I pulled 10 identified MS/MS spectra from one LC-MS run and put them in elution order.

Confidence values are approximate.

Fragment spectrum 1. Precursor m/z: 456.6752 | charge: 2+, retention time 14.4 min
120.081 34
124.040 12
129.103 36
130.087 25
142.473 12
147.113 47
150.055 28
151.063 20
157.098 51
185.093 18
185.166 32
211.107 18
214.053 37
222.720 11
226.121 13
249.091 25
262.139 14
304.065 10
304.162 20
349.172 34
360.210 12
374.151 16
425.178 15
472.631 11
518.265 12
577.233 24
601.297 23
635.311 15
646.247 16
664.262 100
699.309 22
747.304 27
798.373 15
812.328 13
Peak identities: 664.26 (y5) | 147.11 (y1) | 129.10 (y1-18) | 349.17 (y3) | 747.30 (y6-64) | 130.09 (y1-17) | 249.09 (b2) | 577.23 (y4) | 185.09 (b2-64) | 646.25 (y5-18) | 262.14 (y2)
Assignment: TM[+15.9949]SC[+125.0477]SDK - very likely

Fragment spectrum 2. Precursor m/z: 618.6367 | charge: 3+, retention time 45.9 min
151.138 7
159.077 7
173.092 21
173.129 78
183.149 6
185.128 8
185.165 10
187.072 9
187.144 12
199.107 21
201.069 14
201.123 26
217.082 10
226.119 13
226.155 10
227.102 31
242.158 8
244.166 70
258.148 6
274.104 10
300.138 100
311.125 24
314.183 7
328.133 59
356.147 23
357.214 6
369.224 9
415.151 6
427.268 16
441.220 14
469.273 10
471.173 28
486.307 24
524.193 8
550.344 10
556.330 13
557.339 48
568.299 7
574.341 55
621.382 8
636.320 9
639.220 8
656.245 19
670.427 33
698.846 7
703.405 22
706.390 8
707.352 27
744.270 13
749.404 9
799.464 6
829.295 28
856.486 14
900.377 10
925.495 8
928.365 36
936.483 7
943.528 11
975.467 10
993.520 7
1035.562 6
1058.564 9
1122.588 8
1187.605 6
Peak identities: 300.14 (a2) | 244.17 (y2) | 328.13 (b2) | 557.34 (y4) | 670.43 (y5) | 471.17 (internal PEED) | 707.35 (y12^2+) | 486.31 (y3) | 356.15 (internal PEE) | 427.27 (internal LAK[+114.0429]) | 441.22 (b3) | 856.49 (y7) | 201.07 (a1) | 943.53 (y8) | 274.10 (internal SGE) | 226.16 (y2-18) | 469.27 (y3-17) | 1058.56 (y9) | 925.50 (y8-18) | 698.85 (y12-17^2+) | 799.46 (y6) | 1187.61 (y10)
Assignment: C[+125.0477]VLPEEDSGELAK[+114.0429]PK - very likely

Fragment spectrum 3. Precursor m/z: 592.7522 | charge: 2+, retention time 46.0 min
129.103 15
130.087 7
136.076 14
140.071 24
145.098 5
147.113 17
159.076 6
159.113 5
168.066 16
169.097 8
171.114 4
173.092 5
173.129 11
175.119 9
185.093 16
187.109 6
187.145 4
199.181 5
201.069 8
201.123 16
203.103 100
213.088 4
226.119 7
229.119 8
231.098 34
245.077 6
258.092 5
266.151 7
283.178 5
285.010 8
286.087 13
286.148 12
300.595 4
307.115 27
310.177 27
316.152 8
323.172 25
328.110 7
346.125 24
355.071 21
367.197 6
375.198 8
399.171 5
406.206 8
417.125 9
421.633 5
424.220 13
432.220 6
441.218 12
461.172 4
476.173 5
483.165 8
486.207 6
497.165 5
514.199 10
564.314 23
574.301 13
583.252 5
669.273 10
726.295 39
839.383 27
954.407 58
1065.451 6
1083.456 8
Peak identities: 203.10 (a2) | 954.41 (y7) | 726.30 (y5) | 231.10 (b2) | 310.18 (y2) | 839.38 (y6) | 346.13 (b3) | 147.11 (y1) | 201.12 (internal DL-28) | 129.10 (y1-18) | 136.08 (Y immonium) | 286.09 (internal GC[+125.0477]) | 441.22 (y3) | 514.20 (internal DLGC[+125.0477]) | 669.27 (y4) | 417.13 (internal GC[+125.0477]M) | 1083.46 (y8) | 229.12 (internal DL) | 130.09 (y1-17) | 245.08 (internal ED) | 399.17 (internal LGC[+125.0477]) | 258.09 (internal GC[+125.0477]-28) | 171.11 (internal LG) | 213.09 (b2-18)
Assignment: TEDLGC[+125.0477]MYK - very likely

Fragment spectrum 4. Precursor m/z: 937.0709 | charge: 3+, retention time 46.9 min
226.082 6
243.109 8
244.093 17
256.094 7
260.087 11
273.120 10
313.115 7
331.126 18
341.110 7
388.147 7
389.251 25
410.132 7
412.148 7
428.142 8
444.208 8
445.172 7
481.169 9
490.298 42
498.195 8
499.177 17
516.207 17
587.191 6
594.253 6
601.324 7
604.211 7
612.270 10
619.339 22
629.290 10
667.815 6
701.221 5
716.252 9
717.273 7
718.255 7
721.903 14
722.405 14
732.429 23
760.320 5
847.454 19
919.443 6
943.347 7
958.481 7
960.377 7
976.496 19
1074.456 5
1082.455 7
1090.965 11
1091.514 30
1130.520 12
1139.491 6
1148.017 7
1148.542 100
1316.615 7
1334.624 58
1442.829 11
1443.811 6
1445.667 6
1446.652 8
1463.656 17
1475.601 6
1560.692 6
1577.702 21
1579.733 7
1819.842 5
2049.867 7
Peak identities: 1148.54 (y9) | 1334.62 (y10) | 490.30 (y3) | 1091.51 (y8) | 389.25 (y2) | 732.43 (y5) | 619.34 (y4) | 1577.70 (y12) | 847.45 (y6) | 976.50 (y7) | 331.13 (internal ASDG) | 499.18 (b6-17) | 1463.66 (y11) | 516.21 (b6) | 244.09 (internal NE) | 1130.52 (y9-18) | 260.09 (internal SDG) | 1090.97 (y17^2+) | 612.27 (b7-17) | 273.12 (b3) | 629.29 (b7) | 243.11 (internal NQ) | 498.20 (b6-18) | 428.14 (b5-17) | 1446.65 (y11-17) | 388.15 (b4) | 601.32 (y4-18) | 1316.62 (y10-18) | 445.17 (b5) | 256.09 (b3-17) | 1082.46 (y17-17^2+) | 2049.87 (y16) | 958.48 (y7-18) | 1560.69 (y12-17) | 226.08 (internal NE-18) | 1445.67 (y11-18) | 667.82 (y10^2+) | 760.32 (b8)
Assignment: NASDGALMDDNQNEWGDEDLETK[GG]K - near certain

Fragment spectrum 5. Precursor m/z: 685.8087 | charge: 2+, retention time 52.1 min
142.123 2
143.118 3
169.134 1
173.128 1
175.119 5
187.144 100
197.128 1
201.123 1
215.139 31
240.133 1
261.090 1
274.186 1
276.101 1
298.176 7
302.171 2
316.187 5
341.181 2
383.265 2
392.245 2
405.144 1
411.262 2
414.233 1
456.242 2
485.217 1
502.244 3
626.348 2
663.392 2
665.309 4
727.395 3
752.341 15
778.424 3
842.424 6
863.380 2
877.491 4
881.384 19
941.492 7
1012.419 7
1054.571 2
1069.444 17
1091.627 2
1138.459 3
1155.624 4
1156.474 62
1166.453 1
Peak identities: 187.14 (a2) | 1156.47 (y9) | 215.14 (b2) | 881.38 (y6) | 1069.44 (y8) | 752.34 (y5) | 1012.42 (y7) | 175.12 (y1) | 665.31 (y4) | 1138.46 (y9-18) | 502.24 (y3) | 863.38 (y6-18) | 302.17 (b3) | 341.18 (b4-18) | 201.12 (internal LS) | 274.19 (y2) | 485.22 (y3-17) | 276.10 (internal SGM) | 261.09 (internal ME) | 197.13 (b2-18) | 173.13 (internal LS-28) | 405.14 (internal SGME)
Assignment: TLSGMESYC[+125.0477]VR - very likely

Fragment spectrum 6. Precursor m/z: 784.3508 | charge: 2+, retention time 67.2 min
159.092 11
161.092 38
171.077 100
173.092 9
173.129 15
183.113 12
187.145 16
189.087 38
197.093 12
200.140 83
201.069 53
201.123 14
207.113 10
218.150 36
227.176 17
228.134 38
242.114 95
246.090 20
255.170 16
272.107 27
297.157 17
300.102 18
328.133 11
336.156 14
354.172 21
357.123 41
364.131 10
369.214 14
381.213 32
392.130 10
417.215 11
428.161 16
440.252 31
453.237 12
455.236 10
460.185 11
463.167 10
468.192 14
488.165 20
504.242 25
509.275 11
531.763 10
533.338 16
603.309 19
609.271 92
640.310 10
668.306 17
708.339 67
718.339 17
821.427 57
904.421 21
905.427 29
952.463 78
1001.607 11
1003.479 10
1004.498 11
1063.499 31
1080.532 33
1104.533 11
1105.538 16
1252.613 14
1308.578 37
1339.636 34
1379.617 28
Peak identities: 171.08 (b2-18) | 242.11 (b3-18) | 609.27 (y4) | 200.14 (y2-18) | 952.46 (y7) | 708.34 (y5) | 821.43 (y6) | 357.12 (internal C[+125.0477]Q) | 189.09 (b2) | 161.09 (a2) | 1308.58 (y9) | 218.15 (y2) | 1080.53 (y8) | 381.21 (y3) | 1063.50 (y8-17) | 1379.62 (y10) | 272.11 (internal AC[+125.0477]-28) | 488.17 (internal C[+125.0477]QM) | 300.10 (internal AC[+125.0477]) | 428.16 (internal AC[+125.0477]Q) | 201.12 (y2-17) | 328.13 (internal VC[+125.0477]) | 364.13 (internal C[+125.0477]Y-28) | 392.13 (internal C[+125.0477]Y) | 463.17 (internal C[+125.0477]YA) | 173.09 (internal TA)
Assignment: STAC[+125.0477]QMLVC[+125.0477]YAK - very likely
Looks chimeric with: NISFTVWDVGGQDK (2+, m/z 783.39): 228.13 (b2) | 504.24 (y5) | 603.31 (y6) | 718.34 (y7) | 904.42 (y8) | 1003.48 (y9) | 1104.53 (y10)

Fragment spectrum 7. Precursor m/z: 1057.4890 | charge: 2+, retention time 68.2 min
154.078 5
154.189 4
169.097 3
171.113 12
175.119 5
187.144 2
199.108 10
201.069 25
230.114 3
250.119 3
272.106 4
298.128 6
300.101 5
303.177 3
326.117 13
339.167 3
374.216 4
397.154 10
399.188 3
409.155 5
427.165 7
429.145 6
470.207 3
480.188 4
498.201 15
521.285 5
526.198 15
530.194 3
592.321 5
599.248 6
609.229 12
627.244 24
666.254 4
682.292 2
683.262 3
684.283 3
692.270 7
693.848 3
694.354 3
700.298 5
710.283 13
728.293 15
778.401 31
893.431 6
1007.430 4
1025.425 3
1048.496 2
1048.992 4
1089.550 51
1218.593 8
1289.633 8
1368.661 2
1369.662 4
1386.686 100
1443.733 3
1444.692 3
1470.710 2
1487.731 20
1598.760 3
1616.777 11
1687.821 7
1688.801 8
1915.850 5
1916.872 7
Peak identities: 1386.69 (y12) | 1089.55 (y9) | 778.40 (y6) | 627.24 (b5) | 1487.73 (y13) | 728.29 (b6) | 526.20 (internal PC[+125.0477]AE) | 498.20 (b4) | 326.12 (internal PC[+125.0477]) | 710.28 (b6-18) | 609.23 (b5-18) | 171.11 (a2) | 1616.78 (y14) | 397.15 (internal PC[+125.0477]A) | 199.11 (b2) | 1218.59 (y10) | 1289.63 (y11) | 427.17 (b3) | 1687.82 (y15) | 599.25 (a5) | 893.43 (y7) | 429.15 (internal C[+125.0477]AE) | 521.29 (y4) | 592.32 (y5) | 300.10 (internal C[+125.0477]A) | 1915.85 (y16) | 175.12 (y1) | 409.16 (b3-18) | 700.30 (a6) | 374.22 (y3) | 480.19 (b4-18) | 1369.66 (y12-17) | 272.11 (internal C[+125.0477]A-28) | 1025.43 (b9) | 470.21 (a4) | 694.35 (y12^2+ iso1) | 399.19 (internal AETP) | 530.19 (internal C[+125.0477]AET) | 693.85 (y12^2+) | 303.18 (y2) | 169.10 (internal PA) | 1598.76 (y14-18) | 1368.66 (y12-18) | 1470.71 (y13-17)
Assignment: TPC[+125.0477]AETPAEPVDWAFAQR - very likely

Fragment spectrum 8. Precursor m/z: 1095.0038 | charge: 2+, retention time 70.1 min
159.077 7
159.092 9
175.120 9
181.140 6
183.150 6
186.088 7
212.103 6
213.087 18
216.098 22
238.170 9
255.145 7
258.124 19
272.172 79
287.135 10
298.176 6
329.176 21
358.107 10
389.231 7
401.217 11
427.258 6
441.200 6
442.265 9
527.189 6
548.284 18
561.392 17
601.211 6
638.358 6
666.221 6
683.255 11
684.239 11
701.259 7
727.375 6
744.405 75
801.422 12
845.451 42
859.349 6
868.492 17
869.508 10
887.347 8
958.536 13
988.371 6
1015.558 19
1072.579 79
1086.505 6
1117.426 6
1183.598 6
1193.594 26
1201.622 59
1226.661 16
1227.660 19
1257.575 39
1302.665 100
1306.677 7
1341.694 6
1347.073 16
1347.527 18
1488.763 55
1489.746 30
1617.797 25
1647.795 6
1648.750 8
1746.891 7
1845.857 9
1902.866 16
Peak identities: 1302.67 (y12) | 1072.58 (y10) | 272.17 (y2) | 744.41 (y6) | 1201.62 (y11) | 1488.76 (y13) | 845.45 (y7) | 1617.80 (y14) | 1015.56 (y9) | 548.28 (y4) | 1902.87 (y16) | 958.54 (y8) | 684.24 (b6-17) | 683.26 (b6-18) | 401.22 (y3) | 287.14 (b3) | 358.11 (internal C[+125.0477]E) | 175.12 (y1) | 1845.86 (y15) | 159.09 (W immonium) | 887.35 (b7) | 159.08 (b2) | 701.26 (b6) | 186.09 (internal GQ) | 255.15 (y2-17) | 1183.60 (y11-18) | 727.38 (y6-17) | 601.21 (internal GC[+125.0477]EW) | 1117.43 (b9) | 298.18 (internal TPV)
Assignment: TGQGC[+125.0477]EWTEGGITPVFEPR - very likely

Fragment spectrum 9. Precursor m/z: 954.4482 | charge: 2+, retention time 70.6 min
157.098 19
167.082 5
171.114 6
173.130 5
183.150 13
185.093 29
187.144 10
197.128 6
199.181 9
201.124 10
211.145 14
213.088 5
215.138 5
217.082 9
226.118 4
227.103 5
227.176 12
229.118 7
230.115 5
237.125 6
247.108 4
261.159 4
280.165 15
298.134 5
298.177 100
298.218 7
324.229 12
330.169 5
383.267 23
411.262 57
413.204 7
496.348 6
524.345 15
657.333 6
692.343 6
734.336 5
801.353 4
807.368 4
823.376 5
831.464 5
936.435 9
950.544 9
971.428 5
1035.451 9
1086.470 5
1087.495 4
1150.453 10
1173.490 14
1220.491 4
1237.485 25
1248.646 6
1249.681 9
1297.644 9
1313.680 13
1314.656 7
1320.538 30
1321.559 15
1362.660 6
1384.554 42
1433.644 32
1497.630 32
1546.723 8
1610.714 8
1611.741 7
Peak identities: 298.18 (b3) | 411.26 (b4) | 1384.55 (y11) | 1497.63 (y12) | 1433.64 (y12-64) | 185.09 (b2) | 1237.49 (y10) | 383.27 (a4) | 157.10 (a2) | 280.17 (b3-18) | 524.35 (b5) | 1173.49 (y10-64) | 211.15 (internal PL) | 183.15 (internal PL-28) | 324.23 (internal PLI) | 227.18 (internal LI) | 1150.45 (y9) | 199.18 (internal LI-28) | 1546.72 (y13-64) | 1610.71 (y13) | 496.35 (a5) | 171.11 (internal AV) | 692.34 (y6) | 971.43 (y8-64) | 167.08 (b2-18) | 807.37 (y7) | 261.16 (internal IF)
Assignment: SPLIIFSDC[+125.0477]DM[+15.9949]NNAVK - very likely

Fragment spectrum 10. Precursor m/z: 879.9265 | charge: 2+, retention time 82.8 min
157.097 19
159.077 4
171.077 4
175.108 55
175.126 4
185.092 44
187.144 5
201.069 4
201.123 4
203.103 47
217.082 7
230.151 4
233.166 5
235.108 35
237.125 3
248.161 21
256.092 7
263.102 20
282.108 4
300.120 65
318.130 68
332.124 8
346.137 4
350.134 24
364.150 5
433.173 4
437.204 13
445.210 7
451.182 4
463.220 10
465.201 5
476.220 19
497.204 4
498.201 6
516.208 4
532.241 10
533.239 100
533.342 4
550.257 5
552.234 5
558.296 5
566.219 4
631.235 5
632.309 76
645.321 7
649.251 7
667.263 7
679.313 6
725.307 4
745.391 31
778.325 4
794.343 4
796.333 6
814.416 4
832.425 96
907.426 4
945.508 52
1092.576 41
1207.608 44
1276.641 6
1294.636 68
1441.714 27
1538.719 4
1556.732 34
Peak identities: 533.24 (y4) | 832.43 (y7) | 632.31 (y5) | 1294.64 (y11) | 318.13 (b3) | 300.12 (b3-18) | 175.11 (a2) | 945.51 (y8) | 203.10 (b2) | 185.09 (b2-18) | 1207.61 (y10) | 1092.58 (y9) | 235.11 (internal FS) | 1556.73 (y13) | 745.39 (y6) | 1441.71 (y12) | 350.13 (internal DFS) | 248.16 (y2) | 263.10 (internal DF) | 157.10 (internal VG) | 476.22 (y3) | 437.20 (a4) | 463.22 (internal SDFL) | 332.12 (internal DFS-18) | 217.08 (internal TD) | 667.26 (b6) | 649.25 (b6-18) | 552.23 (b5) | 364.15 (internal TDF) | 465.20 (b4) | 201.12 (internal LS) | 230.15 (y2-18) | 497.20 (internal FSDF) | 1538.72 (y13-18) | 814.42 (y7-18) | 451.18 (internal TDFS) | 516.21 (y4-17)
Assignment: TTDFSDFLSIVGC[+125.0477]TK - very likely

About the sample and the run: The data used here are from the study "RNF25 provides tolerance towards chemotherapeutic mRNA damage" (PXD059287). Source species: Homo sapiens. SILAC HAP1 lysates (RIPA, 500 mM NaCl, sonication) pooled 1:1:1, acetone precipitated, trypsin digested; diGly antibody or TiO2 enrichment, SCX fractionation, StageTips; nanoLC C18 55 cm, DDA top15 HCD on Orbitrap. Experimental condition: strain: HAP1; material: cells; dose: 5 µM; time: 4 hours; extract: diGly (ubiquitin remnant) peptide enrichment. Enzyme used for proteolysis: trypsin. Acquired on Q Exactive Plus with HCD.